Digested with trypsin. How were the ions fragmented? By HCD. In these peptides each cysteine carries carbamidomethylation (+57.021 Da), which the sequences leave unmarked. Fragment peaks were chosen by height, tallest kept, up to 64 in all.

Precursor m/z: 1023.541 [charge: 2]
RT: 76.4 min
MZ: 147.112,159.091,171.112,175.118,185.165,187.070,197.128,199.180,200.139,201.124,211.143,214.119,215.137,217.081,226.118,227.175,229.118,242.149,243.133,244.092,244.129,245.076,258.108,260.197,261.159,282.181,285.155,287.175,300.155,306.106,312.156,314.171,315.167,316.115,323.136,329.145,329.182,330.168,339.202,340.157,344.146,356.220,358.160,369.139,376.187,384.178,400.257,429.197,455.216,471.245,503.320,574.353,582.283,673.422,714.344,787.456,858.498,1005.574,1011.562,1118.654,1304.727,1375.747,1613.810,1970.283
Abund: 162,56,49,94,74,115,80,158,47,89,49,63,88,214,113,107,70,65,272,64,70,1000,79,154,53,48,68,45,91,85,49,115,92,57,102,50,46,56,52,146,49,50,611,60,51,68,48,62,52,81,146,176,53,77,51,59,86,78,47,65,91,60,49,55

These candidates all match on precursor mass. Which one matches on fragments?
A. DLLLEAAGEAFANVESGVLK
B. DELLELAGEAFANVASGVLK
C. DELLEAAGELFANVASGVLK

Option C. Tally of matched b and y ions: 4 for A, 11 for B and 14 for C.

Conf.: confident
Assigned peaks:
147.112 y1
171.112 int(VA)
187.070 int(GE)
199.180 int(LL-CO)
214.119 int(NV)
215.137 int(EL-CO)
217.081 a2
226.118 int(SGV-H2O)
227.175 int(LL)
243.133 int(EL)
244.129 int(SGV)
245.076 b2
258.108 int(AGE)
260.197 y2
261.159 int(LF)
285.155 int(ANV)
300.155 int(GEL)
314.171 int(LEA)
315.167 int(VASG)
329.145 int(EAAG)
330.168 a3
340.157 b3-H2O
358.160 b3
471.245 b4
503.320 y5
574.353 y6
582.283 b5-H2O
673.422 y7
787.456 y8
858.498 y9
1005.574 y10
1118.654 y11
1304.727 y13
1375.747 y14